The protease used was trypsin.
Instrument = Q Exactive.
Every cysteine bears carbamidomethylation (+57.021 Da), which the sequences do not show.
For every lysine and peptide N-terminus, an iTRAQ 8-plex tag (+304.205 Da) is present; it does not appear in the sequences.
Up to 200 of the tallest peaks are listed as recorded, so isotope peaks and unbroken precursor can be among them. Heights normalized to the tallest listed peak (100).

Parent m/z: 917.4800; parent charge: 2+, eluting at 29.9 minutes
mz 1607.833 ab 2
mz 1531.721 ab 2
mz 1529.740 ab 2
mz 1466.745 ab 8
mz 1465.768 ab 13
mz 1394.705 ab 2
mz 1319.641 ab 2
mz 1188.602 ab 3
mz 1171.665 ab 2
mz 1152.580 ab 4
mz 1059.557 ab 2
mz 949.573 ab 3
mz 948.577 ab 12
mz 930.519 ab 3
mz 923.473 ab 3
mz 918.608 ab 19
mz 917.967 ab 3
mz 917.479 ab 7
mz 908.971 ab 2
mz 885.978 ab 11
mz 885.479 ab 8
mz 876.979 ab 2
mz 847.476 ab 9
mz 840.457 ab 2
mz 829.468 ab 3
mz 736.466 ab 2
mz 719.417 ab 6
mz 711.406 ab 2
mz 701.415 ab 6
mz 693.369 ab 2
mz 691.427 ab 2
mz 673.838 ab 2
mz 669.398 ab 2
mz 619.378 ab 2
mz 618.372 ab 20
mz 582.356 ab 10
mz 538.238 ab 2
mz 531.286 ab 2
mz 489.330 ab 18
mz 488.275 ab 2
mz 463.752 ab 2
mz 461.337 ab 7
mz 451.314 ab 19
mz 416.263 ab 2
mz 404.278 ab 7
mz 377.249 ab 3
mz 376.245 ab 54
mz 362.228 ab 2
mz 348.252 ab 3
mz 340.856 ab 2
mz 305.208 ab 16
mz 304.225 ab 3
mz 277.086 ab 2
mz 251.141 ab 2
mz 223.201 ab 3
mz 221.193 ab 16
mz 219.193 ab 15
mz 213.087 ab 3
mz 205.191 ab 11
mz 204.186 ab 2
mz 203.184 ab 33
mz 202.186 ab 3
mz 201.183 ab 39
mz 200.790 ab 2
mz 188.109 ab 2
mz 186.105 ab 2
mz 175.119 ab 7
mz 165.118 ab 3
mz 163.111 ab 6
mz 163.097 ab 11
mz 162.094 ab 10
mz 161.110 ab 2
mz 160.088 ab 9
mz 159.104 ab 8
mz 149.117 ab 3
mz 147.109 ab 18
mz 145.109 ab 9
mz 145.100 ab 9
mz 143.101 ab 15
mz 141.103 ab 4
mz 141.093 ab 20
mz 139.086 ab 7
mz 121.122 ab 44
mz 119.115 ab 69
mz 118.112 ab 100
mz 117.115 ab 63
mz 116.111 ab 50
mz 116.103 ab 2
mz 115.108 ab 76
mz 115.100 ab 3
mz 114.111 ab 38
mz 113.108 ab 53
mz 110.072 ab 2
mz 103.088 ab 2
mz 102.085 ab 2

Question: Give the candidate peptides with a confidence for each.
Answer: {"ALETQM[+15.9949]EEMK": "almost certain"}

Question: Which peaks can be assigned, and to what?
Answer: {"113.108": "reporter", "114.111": "reporter", "115.108": "reporter", "116.103": "reporter", "116.111": "reporter", "117.115": "reporter", "118.112": "reporter", "119.115": "reporter", "121.122": "reporter", "305.208": "cleaved tag", "348.252": "a1", "376.245": "b1", "377.249": "b1 M+1", "451.314": "y1", "461.337": "a2", "489.330": "b2", "582.356": "y2", "618.372": "b3", "619.378": "b3 M+1", "691.427": "a4", "701.415": "b4-H2O", "711.406": "y3", "719.417": "b4", "829.468": "b5-H2O", "847.476": "b5", "885.479": "parent-CH4SO^2", "885.978": "parent-CH4SO^2 M+1", "908.971": "parent-NH3^2", "917.479": "parent^2", "923.473": "y5-CH4SO", "1059.557": "b7-CH4SO", "1152.580": "y7-CH4SO", "1188.602": "b8-CH4SO", "1319.641": "b9-CH4SO", "1394.705": "y9-CH4SO"}

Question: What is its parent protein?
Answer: Myosin-11 (MYH11, P35749), residues 1536 to 1545.

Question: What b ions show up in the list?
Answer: b1, b2, b3, b4 and b5.

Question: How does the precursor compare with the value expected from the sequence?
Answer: Error in ppm: -1.0 (calculated m/z 917.4809).